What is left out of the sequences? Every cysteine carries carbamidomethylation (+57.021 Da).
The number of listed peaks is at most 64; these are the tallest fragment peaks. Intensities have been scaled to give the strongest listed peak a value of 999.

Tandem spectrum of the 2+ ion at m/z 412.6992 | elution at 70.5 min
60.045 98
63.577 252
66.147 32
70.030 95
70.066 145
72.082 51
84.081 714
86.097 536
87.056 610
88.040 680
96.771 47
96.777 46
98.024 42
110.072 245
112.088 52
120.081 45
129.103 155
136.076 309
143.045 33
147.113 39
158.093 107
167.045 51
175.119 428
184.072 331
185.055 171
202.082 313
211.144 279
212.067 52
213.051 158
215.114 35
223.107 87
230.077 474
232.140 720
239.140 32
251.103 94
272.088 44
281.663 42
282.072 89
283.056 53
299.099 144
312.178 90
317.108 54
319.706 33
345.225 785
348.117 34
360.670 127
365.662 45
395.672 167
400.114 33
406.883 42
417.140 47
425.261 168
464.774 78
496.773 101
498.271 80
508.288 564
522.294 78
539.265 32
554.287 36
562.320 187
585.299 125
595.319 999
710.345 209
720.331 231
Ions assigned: y1 +R = 175.119; y2 +G = 232.140; y3 +L = 345.225; y4 +Y = 508.288; y5 +S = 595.319; y6 +D = 710.345; b2 +ND = 230.077; b3 +S = 317.108; y1-NH3 = 158.093; y2-NH3 = 215.114; b2-H2O = 212.067; b2-NH3 = 213.051; b3-H2O = 299.099; a1 = 87.056; a2 = 202.082; int SY-CO = 223.107; int SY = 251.103; imm. S = 60.045; imm. L/I = 86.097; imm. D = 88.040; imm. R-NH3 = 112.088; imm. Y = 136.076
What it could be: {"NDSYLGR": 0.99}
Modified residues: none
Elemental formula: C34H53N11O13
Error: +1.7 ppm
Stretches of unproven order: none

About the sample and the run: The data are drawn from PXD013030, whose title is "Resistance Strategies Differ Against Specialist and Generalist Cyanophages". The protein sample was treated with trypsin for digestion. The mass spectrometer used was Q Exactive, with HCD as the fragmentation method.